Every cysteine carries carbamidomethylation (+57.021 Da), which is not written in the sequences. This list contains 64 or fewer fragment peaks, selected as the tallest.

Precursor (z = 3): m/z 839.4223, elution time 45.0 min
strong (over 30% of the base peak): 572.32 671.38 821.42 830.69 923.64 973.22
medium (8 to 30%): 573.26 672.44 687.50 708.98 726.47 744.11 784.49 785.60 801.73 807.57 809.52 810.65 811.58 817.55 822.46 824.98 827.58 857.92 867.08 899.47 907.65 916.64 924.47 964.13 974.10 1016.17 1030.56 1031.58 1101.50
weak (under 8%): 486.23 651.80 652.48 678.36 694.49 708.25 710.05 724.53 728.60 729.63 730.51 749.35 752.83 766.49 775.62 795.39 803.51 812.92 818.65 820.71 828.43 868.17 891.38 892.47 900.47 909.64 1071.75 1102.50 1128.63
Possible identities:
- ISGLDPHQQYYIAMDIVPVDNK | 0.90
Molecular formula: C113H174N28O35S; Calculated mass: 2515.2417 Da; Mass error: +1.3 ppm; Cleavages seen: 9 of 21; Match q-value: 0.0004; Order not fixed by the main ion series: I1-D5, P6-Y11, P18-D20, N21-K22
Ion assignments:
  973.22 b17^2
  572.32 y5
  923.64 b16^2
  671.38 y6
  867.08 b15^2
  744.11 b13^2
  899.47 y8
  1016.17 y17^2
  1030.56 y9
  1101.50 y10
  573.26 y5 iso1
  809.52 b14^2
  784.49 y7
  672.44 y6 iso1
  1031.58 y9 iso1
  964.13 b17-H2O^2
  857.92 b15-H2O^2
  766.49 y7-H2O
  1128.63 b20^2
  900.47 y8 iso1
  1102.50 y10 iso1
  651.80 b11^2
  486.23 b5

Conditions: Sample conditions: run type: standard; material: synthetic tryptic peptide pool. Mass spectrometer Orbitrap Fusion ETD, fragmentation CID. Low-resolution MS/MS; allow 0.5 m/z on fragment masses. The sample consists of synthetic peptides.